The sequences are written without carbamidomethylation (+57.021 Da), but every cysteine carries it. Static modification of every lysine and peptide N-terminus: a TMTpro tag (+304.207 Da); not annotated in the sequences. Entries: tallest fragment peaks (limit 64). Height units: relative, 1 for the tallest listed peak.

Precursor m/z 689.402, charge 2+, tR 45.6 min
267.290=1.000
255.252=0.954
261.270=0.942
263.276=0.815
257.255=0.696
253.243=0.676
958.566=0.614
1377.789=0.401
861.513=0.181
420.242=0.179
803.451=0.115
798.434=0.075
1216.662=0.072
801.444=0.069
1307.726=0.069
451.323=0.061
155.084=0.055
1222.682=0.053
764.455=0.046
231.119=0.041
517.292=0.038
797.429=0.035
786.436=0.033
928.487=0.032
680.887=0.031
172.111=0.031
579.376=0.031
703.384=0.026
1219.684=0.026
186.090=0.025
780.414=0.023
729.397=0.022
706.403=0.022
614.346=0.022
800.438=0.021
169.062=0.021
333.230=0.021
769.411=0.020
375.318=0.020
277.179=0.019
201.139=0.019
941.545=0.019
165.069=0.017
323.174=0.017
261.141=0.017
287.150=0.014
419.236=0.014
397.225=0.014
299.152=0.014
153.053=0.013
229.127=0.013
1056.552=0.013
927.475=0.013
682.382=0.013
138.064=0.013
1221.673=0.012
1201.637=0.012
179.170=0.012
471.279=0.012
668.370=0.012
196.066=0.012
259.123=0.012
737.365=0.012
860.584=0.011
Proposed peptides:
1) DPPGQQK 0.95
Monoisotopic mass: 1376.7909 Da; Explained intensity: 21%; Cleavages seen: 5 of 6; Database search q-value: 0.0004; Organism: Cricetulus griseus; Stretches of unproven order: G4-Q5
Explained peaks:
420.242 → b1
451.323 → y1
471.279 → y6-NH3++
517.292 → b2
579.376 → y2
614.346 → b3
680.887 → p-NH3++
764.455 → y4
861.513 → y5
927.475 → b6
941.545 → y6-NH3
958.566 → y6
1377.789 → p

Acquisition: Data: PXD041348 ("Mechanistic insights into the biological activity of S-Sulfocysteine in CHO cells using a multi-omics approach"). The sample analysed here came from Cricetulus griseus. Recorded for this sample: run type: fraction series; strain: CHO-K1 GS; material: cells; extract: tryptic peptides, high pH reversed-phase fraction; fraction: fraction 2. Digest: trypsin. Spectra from timsTOF Pro.